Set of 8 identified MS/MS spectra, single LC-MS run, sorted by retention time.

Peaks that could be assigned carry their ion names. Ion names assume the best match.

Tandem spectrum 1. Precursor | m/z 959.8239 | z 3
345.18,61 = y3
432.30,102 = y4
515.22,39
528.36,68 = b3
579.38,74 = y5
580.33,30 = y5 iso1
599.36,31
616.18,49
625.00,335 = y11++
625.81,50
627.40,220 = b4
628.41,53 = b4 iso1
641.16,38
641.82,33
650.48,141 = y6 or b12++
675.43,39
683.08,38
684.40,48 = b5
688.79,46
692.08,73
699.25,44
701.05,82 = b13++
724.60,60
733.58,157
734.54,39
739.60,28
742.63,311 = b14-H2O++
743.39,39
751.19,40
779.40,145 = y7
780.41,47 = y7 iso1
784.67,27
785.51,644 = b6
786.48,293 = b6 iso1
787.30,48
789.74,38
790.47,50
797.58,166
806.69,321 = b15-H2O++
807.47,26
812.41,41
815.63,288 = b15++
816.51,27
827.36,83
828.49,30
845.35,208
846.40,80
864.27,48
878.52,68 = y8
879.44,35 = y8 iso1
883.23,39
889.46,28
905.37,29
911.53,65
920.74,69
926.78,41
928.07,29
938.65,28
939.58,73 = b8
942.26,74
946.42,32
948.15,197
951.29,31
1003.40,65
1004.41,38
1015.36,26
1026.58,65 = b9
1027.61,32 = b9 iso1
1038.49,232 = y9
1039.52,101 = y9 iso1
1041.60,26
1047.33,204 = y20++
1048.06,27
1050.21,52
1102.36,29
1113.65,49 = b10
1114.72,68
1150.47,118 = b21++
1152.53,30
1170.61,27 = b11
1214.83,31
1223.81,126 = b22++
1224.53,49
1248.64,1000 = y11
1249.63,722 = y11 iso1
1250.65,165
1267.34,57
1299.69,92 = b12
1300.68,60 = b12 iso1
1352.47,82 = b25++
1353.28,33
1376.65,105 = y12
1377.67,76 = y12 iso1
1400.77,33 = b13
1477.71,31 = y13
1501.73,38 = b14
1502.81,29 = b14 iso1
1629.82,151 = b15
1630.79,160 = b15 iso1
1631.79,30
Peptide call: [TMT6plex]-GQIVGTPGSSGETTQPIC[Carbamidomethyl]VEAFSGLR, 99%

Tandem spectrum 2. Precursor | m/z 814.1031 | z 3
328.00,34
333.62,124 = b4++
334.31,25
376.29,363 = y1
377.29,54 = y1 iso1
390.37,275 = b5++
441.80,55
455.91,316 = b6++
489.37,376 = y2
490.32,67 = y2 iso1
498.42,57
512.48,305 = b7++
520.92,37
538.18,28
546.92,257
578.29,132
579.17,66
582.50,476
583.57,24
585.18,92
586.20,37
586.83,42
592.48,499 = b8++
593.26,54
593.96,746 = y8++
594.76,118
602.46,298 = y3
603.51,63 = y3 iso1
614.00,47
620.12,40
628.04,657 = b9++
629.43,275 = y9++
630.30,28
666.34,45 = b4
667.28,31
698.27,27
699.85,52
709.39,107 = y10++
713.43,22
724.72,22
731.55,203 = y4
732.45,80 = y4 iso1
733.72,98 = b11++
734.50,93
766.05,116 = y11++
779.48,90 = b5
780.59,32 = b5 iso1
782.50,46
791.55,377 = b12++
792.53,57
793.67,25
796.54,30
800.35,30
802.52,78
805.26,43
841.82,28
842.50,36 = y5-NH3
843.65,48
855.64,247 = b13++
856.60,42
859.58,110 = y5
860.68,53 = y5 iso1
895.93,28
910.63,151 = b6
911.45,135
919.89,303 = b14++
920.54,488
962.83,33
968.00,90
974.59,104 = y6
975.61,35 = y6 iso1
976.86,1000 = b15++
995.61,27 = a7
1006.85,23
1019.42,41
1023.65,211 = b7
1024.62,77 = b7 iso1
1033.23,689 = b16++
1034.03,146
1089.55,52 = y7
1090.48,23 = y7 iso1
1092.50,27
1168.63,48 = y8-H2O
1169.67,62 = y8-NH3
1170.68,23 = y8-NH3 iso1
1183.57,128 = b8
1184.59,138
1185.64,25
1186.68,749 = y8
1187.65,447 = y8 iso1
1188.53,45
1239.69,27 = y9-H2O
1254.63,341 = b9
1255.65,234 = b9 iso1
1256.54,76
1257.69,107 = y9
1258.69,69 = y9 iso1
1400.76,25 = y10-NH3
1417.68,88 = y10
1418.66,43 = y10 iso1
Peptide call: [TMT6plex]-LGHELMLC[Carbamidomethyl]APDDQELLK[TMT6plex], 99%

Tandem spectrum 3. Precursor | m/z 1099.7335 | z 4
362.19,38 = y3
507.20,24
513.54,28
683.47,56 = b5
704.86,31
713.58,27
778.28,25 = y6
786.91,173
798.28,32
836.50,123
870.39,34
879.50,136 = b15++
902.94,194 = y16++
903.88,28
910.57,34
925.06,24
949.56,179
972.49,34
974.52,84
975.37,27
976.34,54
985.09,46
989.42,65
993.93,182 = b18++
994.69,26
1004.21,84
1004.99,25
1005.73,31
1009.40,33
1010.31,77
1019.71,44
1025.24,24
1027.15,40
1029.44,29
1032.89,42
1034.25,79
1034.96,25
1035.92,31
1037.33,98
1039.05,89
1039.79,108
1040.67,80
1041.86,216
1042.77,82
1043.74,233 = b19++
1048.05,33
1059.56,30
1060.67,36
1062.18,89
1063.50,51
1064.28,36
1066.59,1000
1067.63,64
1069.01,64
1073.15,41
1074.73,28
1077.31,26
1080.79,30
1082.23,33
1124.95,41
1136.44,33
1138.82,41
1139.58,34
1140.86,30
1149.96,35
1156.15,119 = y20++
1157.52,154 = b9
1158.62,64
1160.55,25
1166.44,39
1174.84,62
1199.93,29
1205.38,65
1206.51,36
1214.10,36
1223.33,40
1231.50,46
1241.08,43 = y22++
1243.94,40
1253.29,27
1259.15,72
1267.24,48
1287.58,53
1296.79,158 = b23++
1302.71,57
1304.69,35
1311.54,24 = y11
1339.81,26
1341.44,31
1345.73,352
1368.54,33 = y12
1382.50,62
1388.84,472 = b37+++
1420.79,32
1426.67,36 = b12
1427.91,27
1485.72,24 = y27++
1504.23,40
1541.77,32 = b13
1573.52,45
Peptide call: [TMT6plex]-LGLGIDEDDPTADDTSAAVTEEM[Oxidation]PPLEGDDDTSRMEEVD, 90%

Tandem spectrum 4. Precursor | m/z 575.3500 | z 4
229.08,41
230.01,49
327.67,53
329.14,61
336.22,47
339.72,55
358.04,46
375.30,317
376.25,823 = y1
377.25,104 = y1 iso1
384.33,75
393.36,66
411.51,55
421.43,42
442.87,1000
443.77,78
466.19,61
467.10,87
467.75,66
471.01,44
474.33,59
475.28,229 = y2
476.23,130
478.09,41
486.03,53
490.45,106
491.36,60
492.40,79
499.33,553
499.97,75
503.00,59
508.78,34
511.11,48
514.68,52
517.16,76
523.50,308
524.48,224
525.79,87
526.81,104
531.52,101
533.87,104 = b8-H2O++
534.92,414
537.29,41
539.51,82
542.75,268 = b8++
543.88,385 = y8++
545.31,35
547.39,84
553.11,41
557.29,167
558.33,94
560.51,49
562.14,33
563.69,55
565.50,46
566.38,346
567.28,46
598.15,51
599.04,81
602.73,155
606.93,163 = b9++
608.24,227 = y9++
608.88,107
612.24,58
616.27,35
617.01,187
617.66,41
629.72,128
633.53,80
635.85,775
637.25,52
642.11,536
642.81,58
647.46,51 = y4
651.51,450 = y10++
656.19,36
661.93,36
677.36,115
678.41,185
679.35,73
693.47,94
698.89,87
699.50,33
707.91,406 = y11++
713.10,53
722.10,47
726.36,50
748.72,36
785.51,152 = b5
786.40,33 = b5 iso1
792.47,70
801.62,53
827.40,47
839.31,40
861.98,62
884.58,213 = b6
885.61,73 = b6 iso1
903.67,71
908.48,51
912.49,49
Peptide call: [TMT6plex]-LQVTNVLSQPLTQATVK[TMT6plex], 99%

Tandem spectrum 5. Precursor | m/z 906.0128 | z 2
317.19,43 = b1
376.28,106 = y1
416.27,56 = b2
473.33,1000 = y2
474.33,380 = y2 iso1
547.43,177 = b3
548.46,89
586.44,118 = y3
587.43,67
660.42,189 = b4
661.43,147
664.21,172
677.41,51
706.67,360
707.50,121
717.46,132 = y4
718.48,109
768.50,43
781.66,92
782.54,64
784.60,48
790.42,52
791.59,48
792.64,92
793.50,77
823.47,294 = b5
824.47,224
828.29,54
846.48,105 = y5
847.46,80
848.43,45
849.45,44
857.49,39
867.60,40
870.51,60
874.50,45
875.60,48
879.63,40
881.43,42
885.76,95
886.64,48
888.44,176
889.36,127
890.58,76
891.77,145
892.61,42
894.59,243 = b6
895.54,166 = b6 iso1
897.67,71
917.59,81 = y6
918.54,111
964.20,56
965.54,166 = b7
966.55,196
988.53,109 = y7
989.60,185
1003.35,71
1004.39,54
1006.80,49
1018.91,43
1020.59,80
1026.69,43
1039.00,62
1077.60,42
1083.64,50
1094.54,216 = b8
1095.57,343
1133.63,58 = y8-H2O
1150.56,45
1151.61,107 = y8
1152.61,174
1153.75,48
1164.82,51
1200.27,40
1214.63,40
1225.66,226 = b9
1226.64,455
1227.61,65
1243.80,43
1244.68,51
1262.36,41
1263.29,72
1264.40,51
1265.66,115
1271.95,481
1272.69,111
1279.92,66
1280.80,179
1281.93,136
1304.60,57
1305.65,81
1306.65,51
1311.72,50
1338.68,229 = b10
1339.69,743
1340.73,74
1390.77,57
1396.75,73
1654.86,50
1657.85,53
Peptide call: [TMT6plex]-SVMLYAAEMIPK[TMT6plex], 99%

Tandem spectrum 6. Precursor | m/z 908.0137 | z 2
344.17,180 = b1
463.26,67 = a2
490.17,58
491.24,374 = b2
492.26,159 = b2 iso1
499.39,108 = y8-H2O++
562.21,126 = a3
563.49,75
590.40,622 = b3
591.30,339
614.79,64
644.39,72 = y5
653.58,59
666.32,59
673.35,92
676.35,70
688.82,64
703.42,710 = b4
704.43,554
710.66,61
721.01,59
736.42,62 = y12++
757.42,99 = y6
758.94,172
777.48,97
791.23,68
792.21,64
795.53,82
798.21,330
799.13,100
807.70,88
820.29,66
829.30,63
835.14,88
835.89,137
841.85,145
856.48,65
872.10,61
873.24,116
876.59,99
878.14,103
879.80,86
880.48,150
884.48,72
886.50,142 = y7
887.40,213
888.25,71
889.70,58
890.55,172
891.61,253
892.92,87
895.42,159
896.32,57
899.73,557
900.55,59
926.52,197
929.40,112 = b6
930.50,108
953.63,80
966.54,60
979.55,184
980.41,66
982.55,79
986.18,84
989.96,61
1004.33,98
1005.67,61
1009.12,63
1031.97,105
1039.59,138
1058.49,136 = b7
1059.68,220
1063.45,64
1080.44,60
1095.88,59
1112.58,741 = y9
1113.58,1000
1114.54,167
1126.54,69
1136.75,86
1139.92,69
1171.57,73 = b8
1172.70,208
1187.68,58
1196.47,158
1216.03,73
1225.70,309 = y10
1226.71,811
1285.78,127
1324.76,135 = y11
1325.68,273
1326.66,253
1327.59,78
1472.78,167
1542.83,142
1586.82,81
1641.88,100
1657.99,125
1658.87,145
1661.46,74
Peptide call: [TMT6plex]-NFVLPEEIIQEVR, 99%

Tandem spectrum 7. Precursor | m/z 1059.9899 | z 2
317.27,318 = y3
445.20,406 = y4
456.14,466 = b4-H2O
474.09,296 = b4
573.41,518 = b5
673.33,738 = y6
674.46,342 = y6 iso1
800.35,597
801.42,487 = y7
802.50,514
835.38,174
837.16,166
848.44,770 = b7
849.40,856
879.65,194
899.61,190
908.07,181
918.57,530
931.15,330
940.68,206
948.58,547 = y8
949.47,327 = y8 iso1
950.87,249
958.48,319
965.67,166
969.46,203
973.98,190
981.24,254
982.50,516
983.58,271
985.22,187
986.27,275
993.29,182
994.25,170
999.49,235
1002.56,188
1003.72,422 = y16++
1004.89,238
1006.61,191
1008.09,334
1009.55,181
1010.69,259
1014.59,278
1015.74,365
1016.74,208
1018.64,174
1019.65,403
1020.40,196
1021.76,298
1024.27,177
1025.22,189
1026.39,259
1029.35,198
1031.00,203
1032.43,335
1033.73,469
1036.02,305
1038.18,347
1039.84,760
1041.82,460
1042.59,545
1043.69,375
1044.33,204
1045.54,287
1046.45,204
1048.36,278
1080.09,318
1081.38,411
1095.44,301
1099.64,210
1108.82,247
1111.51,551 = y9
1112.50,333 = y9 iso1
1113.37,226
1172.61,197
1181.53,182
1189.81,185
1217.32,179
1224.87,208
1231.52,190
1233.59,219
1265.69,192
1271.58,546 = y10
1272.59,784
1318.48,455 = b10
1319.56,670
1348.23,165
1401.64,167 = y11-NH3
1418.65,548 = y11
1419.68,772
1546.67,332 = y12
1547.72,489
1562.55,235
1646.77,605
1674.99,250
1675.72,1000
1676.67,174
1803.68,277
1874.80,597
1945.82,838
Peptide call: [Acetyl]-AC[Carbamidomethyl]SIVQFC[Carbamidomethyl]YFQDLQAAR, 99%

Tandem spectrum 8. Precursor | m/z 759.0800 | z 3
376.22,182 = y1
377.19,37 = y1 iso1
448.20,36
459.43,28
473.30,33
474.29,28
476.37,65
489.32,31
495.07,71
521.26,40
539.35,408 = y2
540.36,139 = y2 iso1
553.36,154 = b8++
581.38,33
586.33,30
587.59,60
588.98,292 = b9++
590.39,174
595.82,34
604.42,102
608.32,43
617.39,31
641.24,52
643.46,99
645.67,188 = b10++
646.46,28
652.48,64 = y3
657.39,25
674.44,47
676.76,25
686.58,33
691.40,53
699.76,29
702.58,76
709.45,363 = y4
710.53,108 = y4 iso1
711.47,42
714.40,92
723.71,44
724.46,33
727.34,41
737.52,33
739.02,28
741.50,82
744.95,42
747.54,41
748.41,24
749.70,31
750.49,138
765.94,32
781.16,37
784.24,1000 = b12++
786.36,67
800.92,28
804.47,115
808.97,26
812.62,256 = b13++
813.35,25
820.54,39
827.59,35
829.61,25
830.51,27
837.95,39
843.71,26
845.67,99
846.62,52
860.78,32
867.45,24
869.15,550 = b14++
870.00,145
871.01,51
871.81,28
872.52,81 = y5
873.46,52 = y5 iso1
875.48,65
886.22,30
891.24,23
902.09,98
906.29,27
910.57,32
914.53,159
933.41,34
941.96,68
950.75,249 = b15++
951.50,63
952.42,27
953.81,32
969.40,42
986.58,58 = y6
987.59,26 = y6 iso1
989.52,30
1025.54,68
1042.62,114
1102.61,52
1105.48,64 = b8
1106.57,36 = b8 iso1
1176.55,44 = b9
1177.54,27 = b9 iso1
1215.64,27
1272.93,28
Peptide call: [TMT6plex]-LMNDMTAVALNYGIYK[TMT6plex], 90%

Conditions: Species of origin: Homo sapiens. Sample details: fraction: 5. Enzyme: trypsin. MS/MS on Orbitrap Fusion Lumos, fragmentation by CID. The fragment scans are low resolution (about ±0.5 m/z).